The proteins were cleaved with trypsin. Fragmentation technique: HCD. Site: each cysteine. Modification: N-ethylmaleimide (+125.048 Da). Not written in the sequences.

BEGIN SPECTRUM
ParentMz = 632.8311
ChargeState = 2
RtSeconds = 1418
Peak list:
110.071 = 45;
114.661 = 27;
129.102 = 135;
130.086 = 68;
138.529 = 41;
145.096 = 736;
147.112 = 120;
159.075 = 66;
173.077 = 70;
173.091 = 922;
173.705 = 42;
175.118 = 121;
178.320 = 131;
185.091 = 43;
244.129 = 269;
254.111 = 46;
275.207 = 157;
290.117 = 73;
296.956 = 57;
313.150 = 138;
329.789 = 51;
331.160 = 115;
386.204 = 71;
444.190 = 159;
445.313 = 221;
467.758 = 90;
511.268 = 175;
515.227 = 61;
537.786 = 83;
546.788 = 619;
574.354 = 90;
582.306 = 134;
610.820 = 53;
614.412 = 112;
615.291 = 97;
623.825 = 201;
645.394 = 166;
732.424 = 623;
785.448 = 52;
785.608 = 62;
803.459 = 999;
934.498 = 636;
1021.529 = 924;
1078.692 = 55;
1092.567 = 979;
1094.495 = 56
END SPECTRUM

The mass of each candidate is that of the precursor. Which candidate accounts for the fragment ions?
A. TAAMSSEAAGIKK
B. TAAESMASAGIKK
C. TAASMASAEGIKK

Option C. Matches (b and y ions) = 11 for A, 10 for B and 17 for C.

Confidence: 0.99
Labelled peaks: 129.102 is y1-H2O, 130.086 is y1-NH3, 145.096 is a2, 147.112 is y1, 159.075 is AS internal, 173.091 is b2, 244.129 is b3, 275.207 is y2, 290.117 is ASM internal, 313.150 is b4-H2O, 331.160 is b4, 444.190 is b5-H2O, 445.313 is y4, 467.758 is y9++, 511.268 is y10++, 515.227 is b6-H2O, 537.786 is y11-H2O++, 546.788 is y11++, 574.354 is y5, 582.306 is y12++, 623.825 is precursor-H2O++, 645.394 is y6, 732.424 is y7, 785.448 is y8-H2O, 803.459 is y8, 934.498 is y9, 1021.529 is y10, 1092.567 is y11